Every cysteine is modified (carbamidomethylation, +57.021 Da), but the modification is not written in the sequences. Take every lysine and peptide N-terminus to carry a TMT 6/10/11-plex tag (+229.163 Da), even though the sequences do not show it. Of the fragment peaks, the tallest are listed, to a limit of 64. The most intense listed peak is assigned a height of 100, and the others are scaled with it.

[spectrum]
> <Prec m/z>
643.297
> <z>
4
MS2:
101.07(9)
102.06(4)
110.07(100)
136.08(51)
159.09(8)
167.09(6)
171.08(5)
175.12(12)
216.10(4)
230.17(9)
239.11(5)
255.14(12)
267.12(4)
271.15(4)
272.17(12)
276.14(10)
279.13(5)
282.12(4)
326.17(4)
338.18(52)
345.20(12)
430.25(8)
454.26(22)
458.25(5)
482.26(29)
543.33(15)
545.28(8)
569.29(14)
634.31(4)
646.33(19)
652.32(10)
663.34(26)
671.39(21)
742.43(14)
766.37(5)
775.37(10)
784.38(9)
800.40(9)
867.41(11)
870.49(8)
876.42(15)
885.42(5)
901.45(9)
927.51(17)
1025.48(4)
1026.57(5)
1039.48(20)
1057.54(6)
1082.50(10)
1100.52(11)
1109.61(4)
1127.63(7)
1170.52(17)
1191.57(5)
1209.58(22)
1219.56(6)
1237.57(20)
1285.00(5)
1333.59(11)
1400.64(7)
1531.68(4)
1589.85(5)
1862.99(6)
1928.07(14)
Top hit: DHSTNTASGHYMYTETSWPR, 0.99
Intensity explained: 65% | Backbone bonds with an ion: 16 of 19 | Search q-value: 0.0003 | Neutral mass: 2569.159 Da | Order not shown by the fragments: T4-N5, A7-G9
Ions assigned: 102.06 [imm. E], 110.07 [imm. H], 136.08 [imm. Y], 159.09 [imm. W], 175.12 [y1], 216.10 [internal TN], 230.17 [intact tag], 255.14 [y2-NH3], 272.17 [y2], 276.14 [b3-H2O++], 282.12 [internal SGH], 345.20 [b1], 454.26 [a2], 458.25 [y3], 482.26 [b2], 545.28 [y4], 569.29 [b3], 646.33 [y5], 652.32 [b4-H2O], 766.37 [b5-H2O], 775.37 [y6], 784.38 [b5], 867.41 [b6-H2O], 876.42 [y7], 885.42 [b6], 1025.48 [b8-H2O], 1039.48 [y8], 1082.50 [b9-H2O], 1100.52 [b9], 1170.52 [y9], 1209.58 [a10], 1219.56 [b10-H2O], 1237.57 [b10], 1333.59 [y10], 1400.64 [b11], 1531.68 [b12]

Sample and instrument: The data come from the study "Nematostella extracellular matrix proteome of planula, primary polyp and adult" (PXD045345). The analysed material came from Nematostella vectensis. Sample details: material: decellularized mesoglea (extracellular matrix). The proteins underwent trypsin digestion. The data come from Q Exactive.